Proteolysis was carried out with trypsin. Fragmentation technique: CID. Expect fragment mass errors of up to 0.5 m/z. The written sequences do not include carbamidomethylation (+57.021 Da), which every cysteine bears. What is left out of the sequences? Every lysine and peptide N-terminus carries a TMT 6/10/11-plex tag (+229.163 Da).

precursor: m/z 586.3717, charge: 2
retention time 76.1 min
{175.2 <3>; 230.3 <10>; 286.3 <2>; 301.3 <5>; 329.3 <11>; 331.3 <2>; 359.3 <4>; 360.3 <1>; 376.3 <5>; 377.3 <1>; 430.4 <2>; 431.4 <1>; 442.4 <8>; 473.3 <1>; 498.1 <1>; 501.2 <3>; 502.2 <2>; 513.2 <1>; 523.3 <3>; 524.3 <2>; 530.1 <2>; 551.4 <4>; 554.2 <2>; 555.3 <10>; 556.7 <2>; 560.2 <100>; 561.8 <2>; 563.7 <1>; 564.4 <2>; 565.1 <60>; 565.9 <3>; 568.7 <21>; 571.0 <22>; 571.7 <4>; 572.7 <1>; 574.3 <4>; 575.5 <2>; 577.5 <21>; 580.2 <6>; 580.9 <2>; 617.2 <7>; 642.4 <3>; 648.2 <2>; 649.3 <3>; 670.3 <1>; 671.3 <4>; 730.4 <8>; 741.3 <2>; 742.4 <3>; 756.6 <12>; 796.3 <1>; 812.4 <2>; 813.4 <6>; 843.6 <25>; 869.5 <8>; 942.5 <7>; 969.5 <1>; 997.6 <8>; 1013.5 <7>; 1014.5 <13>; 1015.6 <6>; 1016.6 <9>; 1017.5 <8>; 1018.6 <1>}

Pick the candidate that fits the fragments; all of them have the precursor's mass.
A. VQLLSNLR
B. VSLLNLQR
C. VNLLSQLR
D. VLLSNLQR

D - VLLSNLQR. Matched b and y ions: 5 for A, 8 for B, 6 for C and 12 for D.

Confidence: 0.99
What each peak is:
ion	m/z
y1	175.2
a1	301.3
b1	329.3
b2	442.4
b3	555.3
parent-H2O 2+	577.5
y5	617.2
b4	642.4
y6	730.4
b5	756.6
y7	843.6
b6	869.5
b7	997.6